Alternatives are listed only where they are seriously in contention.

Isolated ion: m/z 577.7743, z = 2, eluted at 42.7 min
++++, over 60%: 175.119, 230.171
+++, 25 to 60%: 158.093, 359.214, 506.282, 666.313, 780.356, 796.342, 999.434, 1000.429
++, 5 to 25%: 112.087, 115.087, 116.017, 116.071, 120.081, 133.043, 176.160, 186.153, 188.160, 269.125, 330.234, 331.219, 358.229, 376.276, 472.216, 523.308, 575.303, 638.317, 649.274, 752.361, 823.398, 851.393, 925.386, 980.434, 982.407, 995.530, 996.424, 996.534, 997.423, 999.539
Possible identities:
- [+229.1629]-EFC[+57.0215]NAER, 0.99
Chemical formula: C45[13C]4H76N13[15N]O16S; Calculated monoisotopic mass: 1153.5389 Da; Matched intensity: 62%; Bonds covered: 6 of 6; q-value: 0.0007; Source protein: ATP-dependent RNA helicase HAS1 (HAS1, Q03532); Protein's organism: Saccharomyces cerevisiae; Neutral mass: 1153.534 Da
Assigned peaks:
Imm-R-NH3: 112.09
Imm-F: 120.08
Imm-C(cam): 133.04
y1-NH3: 158.09
y1: 175.12
whole tag: 230.17
a1: 331.22
b1: 359.21
y4-NH3: 472.22
b2: 506.28
a3: 638.32
y5: 649.27
b3: 666.31
a4: 752.36
b4: 780.36
y6: 796.34
a5: 823.40
b5: 851.39
b6: 980.43

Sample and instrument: This sample is of Saccharomyces cerevisiae origin. Sample conditions: strain: BY4743 (diploid); material: isolated nuclei. Proteolysis: trypsin. Measurements were performed with Q Exactive as the instrument.